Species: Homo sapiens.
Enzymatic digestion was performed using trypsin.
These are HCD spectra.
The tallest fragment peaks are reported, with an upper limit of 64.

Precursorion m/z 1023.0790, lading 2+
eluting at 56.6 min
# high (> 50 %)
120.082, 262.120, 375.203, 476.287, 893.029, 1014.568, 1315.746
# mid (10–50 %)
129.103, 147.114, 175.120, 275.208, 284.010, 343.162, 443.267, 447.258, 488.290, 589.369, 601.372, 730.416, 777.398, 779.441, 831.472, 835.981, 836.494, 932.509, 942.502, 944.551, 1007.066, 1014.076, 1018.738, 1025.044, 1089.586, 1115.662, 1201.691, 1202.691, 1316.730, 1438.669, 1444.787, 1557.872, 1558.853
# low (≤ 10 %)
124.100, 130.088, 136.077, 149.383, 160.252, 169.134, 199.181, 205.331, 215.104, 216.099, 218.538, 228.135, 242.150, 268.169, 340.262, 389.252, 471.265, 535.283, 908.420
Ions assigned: 147.11 y1 +K; 275.21 y2 +K; 389.25 y3 +N; 476.29 y4 +S; 589.37 y5 +I; 831.47 y7 +NQ; 944.55 y8 +L; 1201.69 y11 +SGI; 1315.75 y12 +N; 1444.79 y13 +E; 1557.87 y14 +L; 779.44 y14++; 835.98 y15++ +L; 262.12 b2 +FN; 375.20 b3 +L; 488.29 b4 +L; 601.37 b5 +L; 730.42 b6 +E; 129.10 y1-H2O; 130.09 y1-NH3; 471.27 b4-NH3; 1014.08 precursor-H2O++; 1014.57 precursor-NH3++; 228.14 internal NL; 242.15 internal QI; 340.26 internal LLL; 120.08 immonium F; 1202.69 y11 M+1
Candidates:
1. FNLLLENSGILNQISNKK, 0.99
Modified residues: none
Molecular formula: C91H153N25O28
Theoretical neutral mass: 2044.1317 Da
Share of listed intensity explained: 70%
Species: Homo sapiens
Precursor neutral mass: 2044.143 Da
Order not shown by the fragments: F1-N2, S8-I10, N12-Q13